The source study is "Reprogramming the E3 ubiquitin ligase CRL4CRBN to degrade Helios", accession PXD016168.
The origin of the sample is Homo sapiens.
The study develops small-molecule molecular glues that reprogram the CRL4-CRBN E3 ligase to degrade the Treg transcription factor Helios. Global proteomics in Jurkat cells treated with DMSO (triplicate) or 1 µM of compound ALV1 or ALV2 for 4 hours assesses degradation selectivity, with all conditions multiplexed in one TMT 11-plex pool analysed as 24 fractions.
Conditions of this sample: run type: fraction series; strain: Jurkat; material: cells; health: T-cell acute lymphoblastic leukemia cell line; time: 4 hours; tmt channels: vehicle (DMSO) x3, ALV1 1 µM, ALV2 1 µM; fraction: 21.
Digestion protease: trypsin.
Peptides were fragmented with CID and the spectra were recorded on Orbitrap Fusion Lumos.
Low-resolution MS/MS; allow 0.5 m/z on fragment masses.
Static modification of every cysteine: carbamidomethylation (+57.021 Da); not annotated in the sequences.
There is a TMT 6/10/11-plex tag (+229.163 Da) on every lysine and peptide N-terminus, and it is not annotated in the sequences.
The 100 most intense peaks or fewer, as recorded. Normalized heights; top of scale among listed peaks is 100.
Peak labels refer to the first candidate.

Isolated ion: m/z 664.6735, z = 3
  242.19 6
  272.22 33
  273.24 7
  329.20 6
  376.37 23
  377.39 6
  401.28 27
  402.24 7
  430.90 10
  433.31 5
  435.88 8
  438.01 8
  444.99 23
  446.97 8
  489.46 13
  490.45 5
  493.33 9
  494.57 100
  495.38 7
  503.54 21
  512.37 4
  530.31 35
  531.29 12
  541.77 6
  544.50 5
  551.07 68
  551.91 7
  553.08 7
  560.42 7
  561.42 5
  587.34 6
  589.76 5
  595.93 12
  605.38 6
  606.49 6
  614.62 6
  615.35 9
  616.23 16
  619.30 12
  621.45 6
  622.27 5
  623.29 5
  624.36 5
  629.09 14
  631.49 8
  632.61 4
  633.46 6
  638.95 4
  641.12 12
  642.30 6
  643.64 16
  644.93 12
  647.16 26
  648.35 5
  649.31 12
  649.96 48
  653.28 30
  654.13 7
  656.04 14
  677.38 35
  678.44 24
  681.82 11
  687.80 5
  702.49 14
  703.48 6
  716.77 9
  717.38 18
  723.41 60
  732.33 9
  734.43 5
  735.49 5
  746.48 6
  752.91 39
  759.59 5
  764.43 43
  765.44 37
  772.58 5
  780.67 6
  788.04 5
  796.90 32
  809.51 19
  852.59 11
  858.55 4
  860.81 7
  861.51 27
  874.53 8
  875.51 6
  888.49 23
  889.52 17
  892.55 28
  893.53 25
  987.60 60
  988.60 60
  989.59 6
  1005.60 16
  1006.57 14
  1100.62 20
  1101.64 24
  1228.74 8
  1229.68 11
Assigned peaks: y2 (272.22), y3 (401.28), y3 iso1 (402.24), y7++ (446.97), y8++ (503.54), y4-H2O (512.37), y4 (530.31), y4 iso1 (531.29), b7++ (551.07), b3 (587.34), y5 (677.38), b4 (702.49), y6-H2O (746.48), y6 (764.43), b5 (888.49), y7 (892.55), b6 (987.60), y8 (1005.60), b7 (1100.62), b8 (1228.74)
Interpretation: QTQDWVLQSFEEPR
Match probability: 0.99
Modified residues: only the fixed ones
Calculated mass: 1990.9951 Da
Precursor mass error: +1.8 ppm
Backbone bonds with an ion: 10 of 13
From protein: Cingulin (CGN, Q9P2M7)
Species: Homo sapiens
Order taken from the database: Q1-Q3, P13-R14